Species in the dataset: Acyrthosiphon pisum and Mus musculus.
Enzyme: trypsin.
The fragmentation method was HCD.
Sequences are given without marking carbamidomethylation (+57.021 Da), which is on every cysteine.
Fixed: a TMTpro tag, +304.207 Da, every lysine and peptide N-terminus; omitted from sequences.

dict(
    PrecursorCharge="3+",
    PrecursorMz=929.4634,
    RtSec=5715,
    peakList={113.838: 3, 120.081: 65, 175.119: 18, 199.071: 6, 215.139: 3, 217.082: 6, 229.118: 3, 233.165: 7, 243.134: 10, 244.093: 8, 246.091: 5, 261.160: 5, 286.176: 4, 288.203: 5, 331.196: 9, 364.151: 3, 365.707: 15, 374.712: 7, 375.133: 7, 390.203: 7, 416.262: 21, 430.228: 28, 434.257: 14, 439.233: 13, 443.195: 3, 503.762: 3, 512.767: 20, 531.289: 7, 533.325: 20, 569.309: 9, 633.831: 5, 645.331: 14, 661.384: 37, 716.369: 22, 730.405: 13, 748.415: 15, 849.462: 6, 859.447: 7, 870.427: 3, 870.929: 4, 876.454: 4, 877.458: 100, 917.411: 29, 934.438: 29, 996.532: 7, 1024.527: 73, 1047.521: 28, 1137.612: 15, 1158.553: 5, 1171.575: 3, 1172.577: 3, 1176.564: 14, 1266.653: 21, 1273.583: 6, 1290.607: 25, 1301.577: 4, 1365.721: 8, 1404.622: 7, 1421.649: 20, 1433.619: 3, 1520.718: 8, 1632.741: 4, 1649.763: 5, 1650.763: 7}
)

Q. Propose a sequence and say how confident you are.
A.
- EVQSEFIEVMNEIW(diox)ANDQIR: fairly confident, 90%

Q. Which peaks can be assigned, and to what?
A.
mz,ion
120.081,imm F
175.119,y1
199.071,internal SE-H2O
215.139,internal IE-CO
217.082,internal SE
229.118,internal EV
233.165,internal FI-CO
243.134,internal IE
244.093,internal NE
246.091,internal MN
261.160,internal FI
288.203,y2
364.151,internal SEF
375.133,internal MNE
390.203,internal EFI
416.262,y3
434.257,b1
531.289,y4
533.325,b2
645.331,y5
661.384,b3
716.369,y6
730.405,b4-H2O
748.415,b4
849.462,a5
859.447,b5-H2O
877.458,b5
917.411,y7-NH3
934.438,y7
996.532,a6
1024.527,b6
1047.521,y8
1137.612,b7
1158.553,y9-H2O
1176.564,y9
1266.653,b8
1273.583,y10-NH3
1290.607,y10
1365.721,b9
1404.622,y11-NH3
1421.649,y11
1520.718,y12
1632.741,y13-NH3
1649.763,y13
1650.763,y13 M+1

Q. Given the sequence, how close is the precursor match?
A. Error +4.7 ppm vs. calculated m/z 929.4591.

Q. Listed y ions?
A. y1, y2, y3, y4, y5, y6, y7, y8, y9, y10, y11, y12 and y13.

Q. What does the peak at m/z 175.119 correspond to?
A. Ion: y1. m/z: 175.119. Corresponds to the last residue (R), charge 1+.